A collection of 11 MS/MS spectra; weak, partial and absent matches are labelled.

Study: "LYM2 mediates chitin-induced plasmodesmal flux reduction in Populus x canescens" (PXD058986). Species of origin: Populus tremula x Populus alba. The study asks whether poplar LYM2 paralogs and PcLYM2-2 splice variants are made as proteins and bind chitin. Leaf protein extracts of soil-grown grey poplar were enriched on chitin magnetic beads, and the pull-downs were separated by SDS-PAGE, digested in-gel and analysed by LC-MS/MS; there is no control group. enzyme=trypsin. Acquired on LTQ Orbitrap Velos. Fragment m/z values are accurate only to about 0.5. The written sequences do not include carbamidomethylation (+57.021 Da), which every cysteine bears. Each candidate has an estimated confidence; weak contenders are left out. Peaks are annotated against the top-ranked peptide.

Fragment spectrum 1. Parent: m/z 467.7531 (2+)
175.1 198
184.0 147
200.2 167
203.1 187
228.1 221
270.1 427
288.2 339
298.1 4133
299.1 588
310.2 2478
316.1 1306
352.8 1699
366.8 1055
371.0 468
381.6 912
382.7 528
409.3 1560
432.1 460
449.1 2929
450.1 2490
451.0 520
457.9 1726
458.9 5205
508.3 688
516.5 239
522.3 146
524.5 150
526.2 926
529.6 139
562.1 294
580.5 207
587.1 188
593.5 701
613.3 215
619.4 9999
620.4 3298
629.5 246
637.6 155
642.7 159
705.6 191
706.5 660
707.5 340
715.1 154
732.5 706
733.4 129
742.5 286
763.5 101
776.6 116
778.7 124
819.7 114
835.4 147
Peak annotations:
ion	m/z
y2-H2O	270.1
b3-H2O	298.1
y5^2+	310.2
b3	316.1
y6^2+	366.8
p-H2O^2+	458.9
y5	619.4
y5 M+1	620.4
y6	732.5
y6 M+1	733.4
b7-H2O	742.5
Call: DSLPSFIR
Est. probability: 90%

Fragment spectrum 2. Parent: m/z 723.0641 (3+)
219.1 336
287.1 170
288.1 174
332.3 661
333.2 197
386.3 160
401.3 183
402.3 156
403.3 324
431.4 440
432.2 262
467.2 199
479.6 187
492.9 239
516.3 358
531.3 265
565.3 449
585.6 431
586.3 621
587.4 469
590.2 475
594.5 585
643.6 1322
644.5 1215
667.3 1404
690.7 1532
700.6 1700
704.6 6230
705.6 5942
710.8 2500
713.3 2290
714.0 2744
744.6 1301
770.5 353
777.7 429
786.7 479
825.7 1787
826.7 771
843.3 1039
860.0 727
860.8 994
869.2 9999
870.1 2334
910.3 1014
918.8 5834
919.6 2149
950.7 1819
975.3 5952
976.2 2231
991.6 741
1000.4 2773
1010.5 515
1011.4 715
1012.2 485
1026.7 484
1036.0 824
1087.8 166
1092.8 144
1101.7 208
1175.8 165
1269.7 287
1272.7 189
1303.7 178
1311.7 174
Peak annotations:
ion	m/z
b2	219.1
b3	332.3
a4	403.3
b4	431.4
y8^2+	492.9
y4	516.3
b13^2+	713.3
y14^2+	825.7
y15-H2O^2+	860.0
y15^2+	869.2
y16^2+	918.8
y17^2+	975.3
y18^2+	1010.5
b12	1311.7
Call: FALVSYTAQSDKINLDILR
Est. probability: 98%

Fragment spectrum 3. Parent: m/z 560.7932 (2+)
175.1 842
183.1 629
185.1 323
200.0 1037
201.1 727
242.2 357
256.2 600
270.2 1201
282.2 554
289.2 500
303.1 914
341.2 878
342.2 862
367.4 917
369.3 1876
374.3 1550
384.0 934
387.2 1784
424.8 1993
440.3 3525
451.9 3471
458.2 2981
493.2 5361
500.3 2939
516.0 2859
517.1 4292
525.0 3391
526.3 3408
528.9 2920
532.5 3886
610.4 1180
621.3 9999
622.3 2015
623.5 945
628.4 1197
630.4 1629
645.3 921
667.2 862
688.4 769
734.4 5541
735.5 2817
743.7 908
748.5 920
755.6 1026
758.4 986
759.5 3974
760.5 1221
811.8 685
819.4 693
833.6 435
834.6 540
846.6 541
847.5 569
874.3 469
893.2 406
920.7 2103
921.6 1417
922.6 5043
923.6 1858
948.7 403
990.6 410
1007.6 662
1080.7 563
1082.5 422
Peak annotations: -
Call: unknown

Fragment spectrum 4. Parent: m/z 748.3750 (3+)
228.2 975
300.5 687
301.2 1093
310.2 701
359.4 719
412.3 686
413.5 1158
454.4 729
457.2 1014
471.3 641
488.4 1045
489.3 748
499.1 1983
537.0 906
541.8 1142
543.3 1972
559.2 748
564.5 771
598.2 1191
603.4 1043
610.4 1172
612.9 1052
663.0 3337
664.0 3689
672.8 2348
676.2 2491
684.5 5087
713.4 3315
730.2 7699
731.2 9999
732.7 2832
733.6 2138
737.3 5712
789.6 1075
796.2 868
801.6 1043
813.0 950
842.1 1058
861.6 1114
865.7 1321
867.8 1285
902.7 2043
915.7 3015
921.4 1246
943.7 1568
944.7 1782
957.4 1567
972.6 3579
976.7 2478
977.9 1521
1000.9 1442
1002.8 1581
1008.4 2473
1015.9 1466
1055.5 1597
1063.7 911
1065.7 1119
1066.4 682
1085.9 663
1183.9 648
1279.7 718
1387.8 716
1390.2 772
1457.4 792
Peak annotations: -
Call: no confident match

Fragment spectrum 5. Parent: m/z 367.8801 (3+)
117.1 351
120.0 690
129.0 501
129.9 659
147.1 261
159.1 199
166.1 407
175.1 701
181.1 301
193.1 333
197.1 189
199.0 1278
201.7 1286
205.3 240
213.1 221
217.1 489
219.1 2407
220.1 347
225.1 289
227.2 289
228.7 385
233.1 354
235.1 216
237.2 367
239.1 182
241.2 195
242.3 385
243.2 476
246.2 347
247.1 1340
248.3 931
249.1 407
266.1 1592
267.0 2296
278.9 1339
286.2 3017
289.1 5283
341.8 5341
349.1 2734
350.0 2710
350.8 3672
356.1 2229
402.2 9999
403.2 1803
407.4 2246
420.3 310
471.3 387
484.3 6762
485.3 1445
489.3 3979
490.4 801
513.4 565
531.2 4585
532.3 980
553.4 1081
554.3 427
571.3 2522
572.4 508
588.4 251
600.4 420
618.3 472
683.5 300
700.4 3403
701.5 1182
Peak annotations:
ion	m/z
y1	175.1
y3^2+	201.7
y4^2+	266.1
b5^2+	286.2
b6-H2O^2+	341.8
b6^2+	350.8
y3	402.2
y3 M+1	403.2
b4	484.3
b4 M+1	485.3
y4	531.2
y4 M+1	532.3
b5	571.3
b5 M+1	572.4
y5	618.3
b6	700.4
b6 M+1	701.5
Call: EQILSEVKR
Est. probability: 30%

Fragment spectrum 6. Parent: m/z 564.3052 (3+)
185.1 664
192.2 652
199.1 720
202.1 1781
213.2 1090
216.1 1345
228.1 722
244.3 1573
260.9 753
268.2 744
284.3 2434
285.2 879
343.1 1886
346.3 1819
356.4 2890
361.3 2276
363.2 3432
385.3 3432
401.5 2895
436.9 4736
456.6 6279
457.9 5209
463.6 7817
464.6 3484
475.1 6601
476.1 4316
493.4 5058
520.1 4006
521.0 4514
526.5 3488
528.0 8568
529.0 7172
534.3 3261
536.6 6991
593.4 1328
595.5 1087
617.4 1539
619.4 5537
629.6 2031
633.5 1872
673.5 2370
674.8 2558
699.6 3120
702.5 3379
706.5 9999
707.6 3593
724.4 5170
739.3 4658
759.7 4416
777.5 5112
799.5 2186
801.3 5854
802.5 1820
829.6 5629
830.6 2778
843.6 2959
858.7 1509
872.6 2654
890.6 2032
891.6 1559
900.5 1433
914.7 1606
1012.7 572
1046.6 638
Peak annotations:
ion	m/z
b4^2+	202.1
b2	228.1
y2	244.3
y3 or b7-H2O^2+	343.1
b8^2+	401.5
b9^2+	457.9
b10^2+	493.4
a6	617.4
y5	619.4
b13^2+	674.8
b7	702.5
y6	706.5
y6 M+1	707.6
b14^2+	724.4
y7	777.5
b8	801.3
b8 M+1	802.5
y8	890.6
b9	914.7
y10	1046.6
Call: KVSSDQGVLASFEVPK
Est. probability: 99%

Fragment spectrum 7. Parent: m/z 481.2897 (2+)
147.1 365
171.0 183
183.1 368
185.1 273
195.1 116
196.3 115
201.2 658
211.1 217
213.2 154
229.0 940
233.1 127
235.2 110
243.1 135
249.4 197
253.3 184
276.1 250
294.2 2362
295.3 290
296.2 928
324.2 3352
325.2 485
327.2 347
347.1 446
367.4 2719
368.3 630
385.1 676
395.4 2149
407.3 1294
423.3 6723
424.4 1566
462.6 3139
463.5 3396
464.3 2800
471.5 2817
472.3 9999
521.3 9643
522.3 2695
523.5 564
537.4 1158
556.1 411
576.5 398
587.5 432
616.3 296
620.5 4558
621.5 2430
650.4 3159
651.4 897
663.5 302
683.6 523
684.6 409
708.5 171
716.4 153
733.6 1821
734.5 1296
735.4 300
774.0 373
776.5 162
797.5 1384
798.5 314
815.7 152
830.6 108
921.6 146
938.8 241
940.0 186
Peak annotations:
ion	m/z
y1	147.1
a2	201.2
b2-H2O	211.1
b2	229.0
y2	294.2
b3-H2O	324.2
y6^2+	367.4
y3	407.3
b4-H2O	423.3
b4-H2O M+1	424.4
p-H2O^2+	472.3
y4	521.3
y4 M+1	522.3
b5-H2O	537.4
y5	620.5
y5 M+1	621.5
b6-H2O	650.4
y6	733.6
b7-H2O	797.5
Call: EVIVNIFK
Est. probability: 95%

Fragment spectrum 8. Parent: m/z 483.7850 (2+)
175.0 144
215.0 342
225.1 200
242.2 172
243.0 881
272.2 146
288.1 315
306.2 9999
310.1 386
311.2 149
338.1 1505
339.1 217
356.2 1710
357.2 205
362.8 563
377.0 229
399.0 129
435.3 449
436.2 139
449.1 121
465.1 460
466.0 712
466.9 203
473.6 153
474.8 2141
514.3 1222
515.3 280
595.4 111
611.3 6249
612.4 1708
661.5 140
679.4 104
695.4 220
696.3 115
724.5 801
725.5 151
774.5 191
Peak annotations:
ion	m/z
a2	215.0
b2-H2O	225.1
b2	243.0
y2	288.1
y5^2+	306.2
b3-H2O	338.1
b3	356.2
b3 M+1	357.2
y6^2+	362.8
b4-H2O	435.3
b4-H2O M+1	436.2
p-H2O^2+	474.8
y4	514.3
y4 M+1	515.3
y5	611.3
y5 M+1	612.4
y6	724.5
y6 M+1	725.5
Call: ELLPPEIR
Est. probability: 90%

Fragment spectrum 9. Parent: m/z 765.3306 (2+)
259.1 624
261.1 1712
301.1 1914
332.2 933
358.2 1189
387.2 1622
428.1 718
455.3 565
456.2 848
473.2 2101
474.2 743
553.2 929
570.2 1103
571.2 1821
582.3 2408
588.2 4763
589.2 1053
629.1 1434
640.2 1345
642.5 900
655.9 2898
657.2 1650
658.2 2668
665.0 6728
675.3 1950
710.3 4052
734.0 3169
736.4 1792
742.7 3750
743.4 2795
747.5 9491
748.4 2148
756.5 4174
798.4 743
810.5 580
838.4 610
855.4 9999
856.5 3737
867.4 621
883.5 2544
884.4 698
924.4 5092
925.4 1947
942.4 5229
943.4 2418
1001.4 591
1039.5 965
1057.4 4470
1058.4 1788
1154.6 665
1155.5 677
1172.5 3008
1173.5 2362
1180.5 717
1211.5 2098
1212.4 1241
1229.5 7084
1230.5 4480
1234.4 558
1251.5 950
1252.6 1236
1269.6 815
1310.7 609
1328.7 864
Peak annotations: -
Call: no peptide assigned

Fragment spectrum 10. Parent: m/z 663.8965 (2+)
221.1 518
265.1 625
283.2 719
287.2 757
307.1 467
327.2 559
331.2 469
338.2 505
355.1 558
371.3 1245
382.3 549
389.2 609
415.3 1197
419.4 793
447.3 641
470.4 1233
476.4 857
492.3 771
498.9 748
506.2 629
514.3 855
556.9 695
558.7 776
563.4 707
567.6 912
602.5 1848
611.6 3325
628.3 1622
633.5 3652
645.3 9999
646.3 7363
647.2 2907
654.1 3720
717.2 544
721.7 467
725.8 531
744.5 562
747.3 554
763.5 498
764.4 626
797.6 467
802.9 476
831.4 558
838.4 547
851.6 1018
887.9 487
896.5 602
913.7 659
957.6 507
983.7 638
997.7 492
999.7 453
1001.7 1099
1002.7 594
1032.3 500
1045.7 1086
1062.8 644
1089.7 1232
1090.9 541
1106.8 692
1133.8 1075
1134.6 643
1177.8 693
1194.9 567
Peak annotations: -
Call: unknown

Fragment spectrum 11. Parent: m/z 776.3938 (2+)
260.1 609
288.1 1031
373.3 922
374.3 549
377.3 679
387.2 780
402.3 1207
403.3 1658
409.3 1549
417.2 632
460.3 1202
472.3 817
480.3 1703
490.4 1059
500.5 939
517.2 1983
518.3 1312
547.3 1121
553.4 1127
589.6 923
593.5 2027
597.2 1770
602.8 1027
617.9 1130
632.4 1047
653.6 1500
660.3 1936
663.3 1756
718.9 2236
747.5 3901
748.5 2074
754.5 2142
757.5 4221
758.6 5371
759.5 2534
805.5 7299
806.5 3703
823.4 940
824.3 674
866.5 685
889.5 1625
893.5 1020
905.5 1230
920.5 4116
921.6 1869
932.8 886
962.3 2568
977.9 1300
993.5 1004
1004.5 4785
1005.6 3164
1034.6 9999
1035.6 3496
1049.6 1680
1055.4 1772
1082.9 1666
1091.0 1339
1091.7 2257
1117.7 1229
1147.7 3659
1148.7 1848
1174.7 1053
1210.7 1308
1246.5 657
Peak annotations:
ion	m/z
b3-H2O	288.1
a4	377.3
b4-H2O	387.2
y7^2+	403.3
y3	409.3
y4	480.3
a5	490.4
b5-H2O	500.5
y5	593.5
b6	632.4
b7	747.5
b7 M+1	748.5
y7	805.5
y7 M+1	806.5
y8	920.5
y8 M+1	921.6
y9	1034.6
y9 M+1	1035.6
y10	1147.7
y10 M+1	1148.7
Call: FGTVLNDPDLASFR
Est. probability: 99%